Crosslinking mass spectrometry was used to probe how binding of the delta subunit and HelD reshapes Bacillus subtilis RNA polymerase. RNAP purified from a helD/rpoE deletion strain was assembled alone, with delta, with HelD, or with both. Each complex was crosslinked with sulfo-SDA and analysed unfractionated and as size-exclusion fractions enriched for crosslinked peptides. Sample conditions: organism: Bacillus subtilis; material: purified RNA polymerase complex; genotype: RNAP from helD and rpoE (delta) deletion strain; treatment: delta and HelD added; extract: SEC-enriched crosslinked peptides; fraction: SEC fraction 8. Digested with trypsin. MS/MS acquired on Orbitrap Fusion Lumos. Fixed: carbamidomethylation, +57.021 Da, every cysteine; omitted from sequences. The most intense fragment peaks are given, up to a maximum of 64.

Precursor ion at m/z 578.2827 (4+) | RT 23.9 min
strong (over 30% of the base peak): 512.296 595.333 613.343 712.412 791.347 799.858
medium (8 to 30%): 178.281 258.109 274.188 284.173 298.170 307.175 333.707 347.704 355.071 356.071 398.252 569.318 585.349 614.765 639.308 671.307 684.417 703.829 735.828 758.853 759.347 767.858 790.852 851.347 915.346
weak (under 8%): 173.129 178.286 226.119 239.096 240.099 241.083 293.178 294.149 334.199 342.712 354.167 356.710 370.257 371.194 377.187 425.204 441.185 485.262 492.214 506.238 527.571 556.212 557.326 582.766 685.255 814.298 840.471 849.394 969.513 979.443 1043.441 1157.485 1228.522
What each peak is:
- 294.149: y2 +M(ox)K
- 441.185: y3 +M(ox)
- 556.212: y4 +D
- 685.255: y5 +E
- 814.298: y6 +E
- 915.346: y7 +T
- 1043.441: y8 +K
- 1157.485: y9 +N
- 1228.522: y10 +A
- 614.765: y10 2+
- 671.307: y11 2+ +L
- 735.828: y12 2+ +E
- 799.858: y13 2+ +Q
- 849.394: y14 2+ +V
- 398.252: b4
- 512.296: b5 +N
- 613.343: b6 +T
- 307.175: b6 2+
- 712.412: b7 +V
- 356.710: b7 2+
- 840.471: b8 +Q
- 969.513: b9 +E
- 485.262: b9 2+
- 377.187: y3-CH4SO
- 492.214: y4-CH4SO
- 851.347: y7-CH4SO
- 979.443: y8-CH4SO
- 582.766: y10-CH4SO 2+
- 639.308: y11-CH4SO 2+
- 703.829: y12-CH4SO 2+
- 767.858: y13-CH4SO 2+
- 790.852: y13-H2O 2+
- 791.347: y13-NH3 2+
- 595.333: b6-H2O
- 298.170: b6-H2O 2+
- 347.704: b7-H2O 2+
- 370.257: a4
- 585.349: a6
- 684.417: a7
- 240.099: int. QE-H2O
- 258.109: int. QE
- 371.194: int. QEL
Assignment: RAGINTVQELANKTEEDM(ox)M(ox)K
Reliability: confident
Formula: C93H160N28O36S2
Monoisotopic mass: 2309.0991 Da
Precursor error: +1.1 ppm
Matched intensity: 77%
Bond coverage: 15 of 19
Measured neutral mass: 2309.102 Da
Stretches of unproven order: R1-I4, M19-K20